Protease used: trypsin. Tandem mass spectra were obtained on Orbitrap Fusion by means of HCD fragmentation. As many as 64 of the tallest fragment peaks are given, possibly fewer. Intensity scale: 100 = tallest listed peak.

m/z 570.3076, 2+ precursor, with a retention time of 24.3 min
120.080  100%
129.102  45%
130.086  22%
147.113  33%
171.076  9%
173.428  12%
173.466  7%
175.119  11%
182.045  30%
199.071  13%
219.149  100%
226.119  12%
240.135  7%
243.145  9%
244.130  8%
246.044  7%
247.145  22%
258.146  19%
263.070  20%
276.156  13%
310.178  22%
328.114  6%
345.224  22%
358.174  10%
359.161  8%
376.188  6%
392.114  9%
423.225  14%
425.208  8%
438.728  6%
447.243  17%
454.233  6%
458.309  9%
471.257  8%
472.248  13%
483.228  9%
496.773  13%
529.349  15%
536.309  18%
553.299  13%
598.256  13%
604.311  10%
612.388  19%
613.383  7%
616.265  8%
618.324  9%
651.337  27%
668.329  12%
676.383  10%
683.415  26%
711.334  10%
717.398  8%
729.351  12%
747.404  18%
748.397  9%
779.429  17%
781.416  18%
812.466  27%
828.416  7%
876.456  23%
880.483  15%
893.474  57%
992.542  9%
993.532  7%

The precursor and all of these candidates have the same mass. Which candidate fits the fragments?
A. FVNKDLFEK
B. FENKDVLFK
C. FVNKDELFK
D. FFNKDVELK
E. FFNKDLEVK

A, namely FVNKDLFEK. Count of matched b and y ions: 13 for A, 3 for B, 10 for C, 4 for D and 3 for E.

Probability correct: 99%
Assignments: {"Imm-F": 120.08, "y1-H2O": 129.10, "y1-NH3": 130.09, "y1": 147.11, "a2": 219.15, "internal NK": 243.15, "internal KD": 244.13, "b2": 247.15, "y2-H2O": 258.15, "y2": 276.16, "internal NKD": 358.17, "internal DLF": 376.19, "y3": 423.23, "y7-NH3 2+": 438.73, "y7 2+": 447.24, "internal NKDL": 471.26, "y8 2+": 496.77, "y4": 536.31, "b5": 604.31, "y5": 651.34, "b6": 717.40, "y6": 779.43, "y7-NH3": 876.46, "y7": 893.47, "y8": 992.54}